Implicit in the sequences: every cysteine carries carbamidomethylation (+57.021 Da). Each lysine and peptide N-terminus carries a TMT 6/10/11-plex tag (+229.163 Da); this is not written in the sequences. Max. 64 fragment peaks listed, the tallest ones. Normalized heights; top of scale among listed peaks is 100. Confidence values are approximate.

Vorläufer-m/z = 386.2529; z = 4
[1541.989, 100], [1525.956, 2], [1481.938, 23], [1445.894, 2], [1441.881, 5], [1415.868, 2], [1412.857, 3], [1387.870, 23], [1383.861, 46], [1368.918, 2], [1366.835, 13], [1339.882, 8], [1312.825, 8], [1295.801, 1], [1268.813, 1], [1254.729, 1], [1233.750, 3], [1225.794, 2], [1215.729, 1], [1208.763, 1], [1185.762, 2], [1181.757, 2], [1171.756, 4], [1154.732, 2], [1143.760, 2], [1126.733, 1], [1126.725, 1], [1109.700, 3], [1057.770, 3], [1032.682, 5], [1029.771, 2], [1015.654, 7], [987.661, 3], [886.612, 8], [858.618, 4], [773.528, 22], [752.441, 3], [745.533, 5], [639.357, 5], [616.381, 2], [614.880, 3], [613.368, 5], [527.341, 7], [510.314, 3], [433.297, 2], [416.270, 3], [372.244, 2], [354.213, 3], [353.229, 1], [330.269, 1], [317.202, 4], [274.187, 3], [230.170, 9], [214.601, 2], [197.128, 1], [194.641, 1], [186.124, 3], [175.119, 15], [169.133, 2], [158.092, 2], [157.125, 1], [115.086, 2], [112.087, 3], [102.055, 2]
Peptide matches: {"SVKLERPVR": "secure, 99%"}
PTMs: only the fixed ones
Elemental formula: C63[13C]8H126N18[15N]2O17
Calculated mass: 1540.9819 Da
Cleavages seen: 8 of 8
Protein: Protein S100-A14 (S100A14, Q9HCY8)
Position in protein: 94-102
Species: Homo sapiens
Observed mass: 1540.982 Da
Stretches of unproven order: none
Annotation: E immonium = 102.055, R-17 immonium = 112.087, y1-17 = 158.092, y1 = 175.119, y3(2+) = 186.124, tag ion = 230.170, y2 = 274.187, b1 = 317.202, y3-18 = 353.229, y3-17 = 354.213, b2 = 416.270, y4-17 = 510.314, y4 = 527.341, y5-17 = 639.357, a3 = 745.533, y6-17 = 752.441, b3 = 773.528, a4 = 858.618, b4 = 886.612, a5 = 987.661, b5 = 1015.654, y7-17 = 1109.700, y7 = 1126.725, a6 = 1143.760, b6-17 = 1154.732, b6 = 1171.756, y8-17 = 1208.763, y8 = 1225.794, b7 = 1268.813, parent = 1541.989

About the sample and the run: The sample analysed here came from Homo sapiens. Sample details: material: esophageal biopsy; multiplexed: Barrett's esophagus, paired adjacent normal and non-Barrett's control biopsies. Digestion: trypsin. For these measurements the instrument was Q Exactive HF-X. Note that fragments of known charge are reported as if singly charged.